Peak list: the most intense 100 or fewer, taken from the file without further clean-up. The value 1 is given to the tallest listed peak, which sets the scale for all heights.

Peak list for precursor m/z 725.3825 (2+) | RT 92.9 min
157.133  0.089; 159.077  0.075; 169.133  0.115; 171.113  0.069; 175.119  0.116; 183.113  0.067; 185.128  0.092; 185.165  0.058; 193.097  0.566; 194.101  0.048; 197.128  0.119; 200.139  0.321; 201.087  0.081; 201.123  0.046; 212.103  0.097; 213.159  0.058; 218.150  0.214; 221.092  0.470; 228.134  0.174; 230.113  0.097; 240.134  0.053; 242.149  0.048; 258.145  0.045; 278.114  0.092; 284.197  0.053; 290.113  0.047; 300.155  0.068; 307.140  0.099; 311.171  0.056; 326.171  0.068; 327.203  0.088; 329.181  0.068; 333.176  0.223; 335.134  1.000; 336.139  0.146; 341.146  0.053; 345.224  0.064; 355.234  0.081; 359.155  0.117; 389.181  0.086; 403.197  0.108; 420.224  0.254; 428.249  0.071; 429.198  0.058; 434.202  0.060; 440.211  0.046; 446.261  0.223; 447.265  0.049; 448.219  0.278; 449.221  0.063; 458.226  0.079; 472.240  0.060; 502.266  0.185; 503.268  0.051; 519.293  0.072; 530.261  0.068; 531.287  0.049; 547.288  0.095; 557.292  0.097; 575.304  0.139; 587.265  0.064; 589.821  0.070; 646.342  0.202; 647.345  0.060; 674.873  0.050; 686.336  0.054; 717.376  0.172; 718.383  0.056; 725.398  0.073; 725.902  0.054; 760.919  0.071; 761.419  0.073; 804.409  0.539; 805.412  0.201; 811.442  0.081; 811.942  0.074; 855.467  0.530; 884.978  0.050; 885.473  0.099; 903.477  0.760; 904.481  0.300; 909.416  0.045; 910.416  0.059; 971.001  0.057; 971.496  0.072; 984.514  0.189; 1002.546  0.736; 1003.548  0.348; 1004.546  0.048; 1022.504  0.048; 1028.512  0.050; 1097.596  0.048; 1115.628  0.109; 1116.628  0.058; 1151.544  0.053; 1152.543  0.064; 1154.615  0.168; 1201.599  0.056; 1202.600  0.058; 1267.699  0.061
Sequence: GYNIVVSAAELDAK
How sure: near certain, 99%
Elemental formula: C64H104N16O22
Calculated mass: 1448.7511 Da
Mass error: -0.5 ppm
Organism: Ruegeria pomeroyi
Neutral mass: 1448.750 Da
Stretches of unproven order: G1-Y2, A13-K14
Peaks accounted for: 159.077 is internal SA, 185.165 is internal IV-CO, 193.097 is a2, 194.101 is a2 iso1, 200.139 is y2-H2O, 201.087 is internal AE, 201.123 is y2-NH3, 212.103 is internal SAA-H2O, 213.159 is internal IV, 218.150 is y2, 221.092 is b2, 228.134 is internal NI, 230.113 is internal SAA, 240.134 is internal VSA-H2O, 258.145 is internal VSA, 278.114 is internal YN, 300.155 is internal LDA, 307.140 is a3, 327.203 is internal NIV, 329.181 is internal VSAA, 333.176 is y3, 335.134 is b3, 336.139 is b3 iso1, 359.155 is internal SAAE, 420.224 is a4, 428.249 is y4-H2O, 429.198 is internal AELD, 446.261 is y4, 447.265 is y4 iso1, 448.219 is b4, 449.221 is b4 iso1, 519.293 is a5, 530.261 is b5-NH3, 547.288 is b5, 557.292 is y5-H2O, 575.304 is y5, 646.342 is y6, 647.345 is y6 iso1, 717.376 is y7, 718.383 is y7 iso1, 804.409 is y8, 805.412 is y8 iso1, 885.473 is y9-H2O, 903.477 is y9, 904.481 is y9 iso1, 1002.546 is y10, 1003.548 is y10 iso1, 1004.546 is y10 iso2, 1115.628 is y11, 1116.628 is y11 iso1

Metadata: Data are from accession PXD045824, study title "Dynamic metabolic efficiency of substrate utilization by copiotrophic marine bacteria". Species in the dataset: Alteromonas macleodii and Ruegeria pomeroyi DSS-3. The digesting enzyme was trypsin. Instrument | Orbitrap Fusion.